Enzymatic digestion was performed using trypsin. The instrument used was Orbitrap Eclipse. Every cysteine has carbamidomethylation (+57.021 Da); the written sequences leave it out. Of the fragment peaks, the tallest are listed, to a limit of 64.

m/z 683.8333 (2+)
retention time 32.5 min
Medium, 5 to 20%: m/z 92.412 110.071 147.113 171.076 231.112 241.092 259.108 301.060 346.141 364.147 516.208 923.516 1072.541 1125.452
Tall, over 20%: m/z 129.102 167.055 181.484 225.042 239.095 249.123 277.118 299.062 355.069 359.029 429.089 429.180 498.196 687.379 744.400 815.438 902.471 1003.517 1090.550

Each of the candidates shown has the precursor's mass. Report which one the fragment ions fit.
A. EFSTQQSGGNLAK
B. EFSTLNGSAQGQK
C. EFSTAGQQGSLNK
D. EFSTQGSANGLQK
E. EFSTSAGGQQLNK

Answer: E

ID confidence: 0.99
Fragment ions:
y1 +K: 147.113
y6: 687.379
y7 +G: 744.400
y8 +A: 815.438
y9 +S: 902.471
y10 +T: 1003.517
y11 +S: 1090.550
b2 +EF: 277.118
b3 +S: 364.147
y1-H2O: 129.102
y11-H2O: 1072.541
b2-H2O: 259.108
b3-H2O: 346.141
a2: 249.123